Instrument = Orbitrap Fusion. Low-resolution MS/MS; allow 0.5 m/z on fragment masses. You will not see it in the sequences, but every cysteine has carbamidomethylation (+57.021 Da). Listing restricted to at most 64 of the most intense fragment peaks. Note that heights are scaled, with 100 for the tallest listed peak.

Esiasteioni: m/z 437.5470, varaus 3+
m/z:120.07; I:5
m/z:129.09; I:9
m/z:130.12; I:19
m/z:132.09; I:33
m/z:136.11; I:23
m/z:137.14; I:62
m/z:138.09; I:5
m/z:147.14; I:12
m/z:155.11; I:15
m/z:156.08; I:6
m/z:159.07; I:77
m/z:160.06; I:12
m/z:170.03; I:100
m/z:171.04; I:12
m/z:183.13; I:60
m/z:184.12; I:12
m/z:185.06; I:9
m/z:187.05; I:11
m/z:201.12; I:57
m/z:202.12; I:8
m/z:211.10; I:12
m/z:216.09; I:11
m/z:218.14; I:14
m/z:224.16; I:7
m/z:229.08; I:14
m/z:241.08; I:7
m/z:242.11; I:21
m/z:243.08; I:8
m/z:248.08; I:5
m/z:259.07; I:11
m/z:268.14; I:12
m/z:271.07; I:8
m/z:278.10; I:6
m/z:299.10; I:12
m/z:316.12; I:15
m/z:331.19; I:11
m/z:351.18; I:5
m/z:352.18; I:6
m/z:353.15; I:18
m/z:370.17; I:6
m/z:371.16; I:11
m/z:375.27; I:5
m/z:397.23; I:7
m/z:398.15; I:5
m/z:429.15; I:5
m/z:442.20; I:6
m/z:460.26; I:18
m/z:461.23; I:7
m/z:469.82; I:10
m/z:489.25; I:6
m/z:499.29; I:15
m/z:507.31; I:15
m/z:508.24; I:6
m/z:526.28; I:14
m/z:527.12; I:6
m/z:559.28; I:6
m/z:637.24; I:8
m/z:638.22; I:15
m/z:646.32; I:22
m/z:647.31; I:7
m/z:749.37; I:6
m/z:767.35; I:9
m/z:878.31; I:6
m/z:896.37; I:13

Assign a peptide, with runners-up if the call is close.
WEVEEMK[Label:13C(6)15N(2)]ESK[Label:13C(6)15N(2)], 0.99

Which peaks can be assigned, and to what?
155.11 is y1, 242.11 is y2, 371.16 is y3, 507.31 is y4, 638.22 is y5, 767.35 is y6, 896.37 is y7, 316.12 is b2, 137.14 is y1-H2O, 224.16 is y2-H2O, 353.15 is y3-H2O, 749.37 is y6-H2O, 397.23 is b3-H2O, 526.28 is b8-H2O++ or b4-H2O, 159.07 is immonium W, 508.24 is y4 isotope